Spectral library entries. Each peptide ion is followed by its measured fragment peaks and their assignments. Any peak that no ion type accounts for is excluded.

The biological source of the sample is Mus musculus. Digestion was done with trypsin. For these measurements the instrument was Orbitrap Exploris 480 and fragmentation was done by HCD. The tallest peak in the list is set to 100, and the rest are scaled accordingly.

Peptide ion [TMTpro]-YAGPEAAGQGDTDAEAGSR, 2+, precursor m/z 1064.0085
m/z:590.293 i:100 label:y6
m/z:806.369 i:76 label:y8
m/z:468.281 i:56 label:b1
m/z:1588.693 i:38 label:y17
m/z:539.319 i:37 label:b2
m/z:1659.737 i:30 label:y18
m/z:390.212 i:29 label:y4
m/z:1163.499 i:26 label:y12
m/z:596.340 i:25 label:b3
m/z:440.285 i:23 label:a1
m/z:822.437 i:22 label:b5
m/z:1234.537 i:22 label:y13
m/z:305.216 i:18 label:cleaved tag
m/z:893.474 i:18 label:b6
m/z:1305.575 i:17 label:y14
m/z:1531.676 i:16 label:y16
m/z:964.511 i:15 label:b7
m/z:978.420 i:15 label:y10
m/z:175.120 i:14 label:y1
m/z:705.320 i:13 label:y7
m/z:1055.501 i:11 label:parent-NH3++
m/z:1149.593 i:8 label:b9
m/z:319.174 i:7 label:y3
m/z:865.479 i:7 label:a6
m/z:1571.679 i:7 label:y17-NH3
m/z:1021.531 i:6 label:b8
m/z:373.186 i:6 label:y4-NH3
m/z:1322.651 i:6 label:b11 iso1
m/z:1537.717 i:6 label:b13
m/z:1055.001 i:6 label:parent-H2O++
m/z:519.255 i:5 label:y5
m/z:688.294 i:5 label:y7-NH3
m/z:511.325 i:5 label:a2
m/z:904.368 i:5 label:y9-NH3
m/z:1089.452 i:4 label:y11-NH3
m/z:298.142 i:4 label:int. PEA
m/z:1321.639 i:4 label:b11
Posterior probability: 99%